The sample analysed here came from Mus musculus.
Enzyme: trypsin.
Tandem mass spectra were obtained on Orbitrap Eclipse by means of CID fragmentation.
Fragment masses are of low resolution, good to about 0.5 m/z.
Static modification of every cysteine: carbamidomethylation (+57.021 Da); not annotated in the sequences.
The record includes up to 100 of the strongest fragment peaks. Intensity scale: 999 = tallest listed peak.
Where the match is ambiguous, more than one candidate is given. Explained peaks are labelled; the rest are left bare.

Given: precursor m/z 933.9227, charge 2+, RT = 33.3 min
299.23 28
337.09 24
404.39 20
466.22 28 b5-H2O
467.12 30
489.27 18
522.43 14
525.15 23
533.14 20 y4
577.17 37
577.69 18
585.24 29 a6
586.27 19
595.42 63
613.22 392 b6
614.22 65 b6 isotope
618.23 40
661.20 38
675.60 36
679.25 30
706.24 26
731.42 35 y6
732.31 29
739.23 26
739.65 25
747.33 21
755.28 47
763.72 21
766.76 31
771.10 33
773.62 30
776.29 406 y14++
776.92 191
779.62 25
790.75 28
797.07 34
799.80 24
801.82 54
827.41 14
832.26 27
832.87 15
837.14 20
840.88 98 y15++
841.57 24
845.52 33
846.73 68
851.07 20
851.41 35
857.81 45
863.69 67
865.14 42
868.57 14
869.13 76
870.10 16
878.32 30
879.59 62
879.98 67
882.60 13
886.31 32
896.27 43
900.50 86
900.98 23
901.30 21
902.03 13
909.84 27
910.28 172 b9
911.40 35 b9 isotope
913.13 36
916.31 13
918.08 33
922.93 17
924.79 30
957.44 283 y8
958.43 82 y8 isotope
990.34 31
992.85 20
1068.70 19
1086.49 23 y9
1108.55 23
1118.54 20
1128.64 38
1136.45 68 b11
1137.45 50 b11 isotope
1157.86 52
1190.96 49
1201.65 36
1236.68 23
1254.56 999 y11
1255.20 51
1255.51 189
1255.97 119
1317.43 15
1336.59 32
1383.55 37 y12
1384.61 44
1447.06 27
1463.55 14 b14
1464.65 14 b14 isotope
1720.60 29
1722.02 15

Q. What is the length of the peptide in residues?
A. Residue count: 17.

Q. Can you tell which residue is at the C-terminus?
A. That is lysine (K).

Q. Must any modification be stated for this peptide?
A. No, none.

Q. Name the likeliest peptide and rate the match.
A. GEEPAEPAEPEPTEAWK
Confidence in the match: confident

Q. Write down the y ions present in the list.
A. y4, y6, y8, y9, y11, y12, y14 and y15.

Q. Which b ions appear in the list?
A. b6, b9, b11 and b14.